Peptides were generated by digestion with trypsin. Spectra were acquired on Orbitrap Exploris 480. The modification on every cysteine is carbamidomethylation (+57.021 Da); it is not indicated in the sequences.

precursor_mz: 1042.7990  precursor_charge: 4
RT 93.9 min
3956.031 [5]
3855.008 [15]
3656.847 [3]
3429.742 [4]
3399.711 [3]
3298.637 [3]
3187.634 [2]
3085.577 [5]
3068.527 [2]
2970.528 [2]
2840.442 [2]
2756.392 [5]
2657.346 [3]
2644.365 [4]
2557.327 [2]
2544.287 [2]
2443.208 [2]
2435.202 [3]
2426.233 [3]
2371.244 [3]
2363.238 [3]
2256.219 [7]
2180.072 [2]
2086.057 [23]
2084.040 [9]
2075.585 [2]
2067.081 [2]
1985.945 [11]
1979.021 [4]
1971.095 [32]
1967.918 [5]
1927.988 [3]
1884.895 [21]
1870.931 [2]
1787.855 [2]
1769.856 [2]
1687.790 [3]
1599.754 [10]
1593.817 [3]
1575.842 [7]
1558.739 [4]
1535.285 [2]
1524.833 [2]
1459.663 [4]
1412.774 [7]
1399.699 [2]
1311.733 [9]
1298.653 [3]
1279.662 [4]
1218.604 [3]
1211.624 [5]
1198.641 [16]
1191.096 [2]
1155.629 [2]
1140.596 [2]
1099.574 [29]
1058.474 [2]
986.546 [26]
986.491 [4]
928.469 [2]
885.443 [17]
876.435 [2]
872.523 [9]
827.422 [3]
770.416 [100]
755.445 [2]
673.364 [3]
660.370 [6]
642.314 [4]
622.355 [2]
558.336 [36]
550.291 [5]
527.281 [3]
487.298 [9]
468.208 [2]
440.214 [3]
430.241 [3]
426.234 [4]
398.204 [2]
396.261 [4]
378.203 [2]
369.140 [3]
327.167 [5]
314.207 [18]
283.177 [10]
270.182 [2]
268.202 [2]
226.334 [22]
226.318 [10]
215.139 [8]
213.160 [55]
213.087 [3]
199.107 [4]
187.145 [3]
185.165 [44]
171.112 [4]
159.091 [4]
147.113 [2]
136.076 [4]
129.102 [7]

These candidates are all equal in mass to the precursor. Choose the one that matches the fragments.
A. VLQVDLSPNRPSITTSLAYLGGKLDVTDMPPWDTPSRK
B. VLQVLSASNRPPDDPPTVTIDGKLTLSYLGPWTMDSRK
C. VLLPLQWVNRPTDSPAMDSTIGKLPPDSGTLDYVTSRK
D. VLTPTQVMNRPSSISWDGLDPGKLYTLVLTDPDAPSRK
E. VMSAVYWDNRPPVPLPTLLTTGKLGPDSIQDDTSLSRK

Select D (VLTPTQVMNRPSSISWDGLDPGKLYTLVLTDPDAPSRK). Matches among the b and y ions: 6 for A, 3 for B, 7 for C, 29 for D and 1 for E.

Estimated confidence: 0.99
Assigned peaks: y7 = 770.416, b2 = 213.160, a2 = 185.165, y5 = 558.336, y18 = 1971.095, y10 = 1099.574, b3 = 314.207, y8 = 885.443, y11 = 1198.641, y35 = 3855.008, internal PGK = 283.177, y4 = 487.298, y12 = 1311.733, internal LT = 215.139, y14 = 1575.842, y13 = 1412.774, y1-H2O = 129.102, y21 = 2256.219, internal PGKLYT = 660.370, internal PTQ = 327.167, b25 = 2756.392, y10²⁺ = 550.291, y36 = 3956.031, internal TP = 199.107, immonium W = 159.091, internal PTQV = 426.234, y31 = 3429.742, internal PGKL = 396.261, y9 = 986.491, immonium Y = 136.076, internal GL = 171.112, y24 = 2644.365, y6 = 673.364, internal DP = 213.087, y33 = 3656.847, b23³⁺ = 827.422, y35²⁺ = 1927.988, y22 = 2371.244, internal LT-CO = 187.145, b27 = 2970.528, b6-H2O = 622.355, y23 = 2557.327, b26-NH3 = 2840.442, internal PDAPS = 468.208, b20-H2O = 2180.072, y1 = 147.113, b14 = 1524.833, internal DPGK = 398.204, internal LYT = 378.203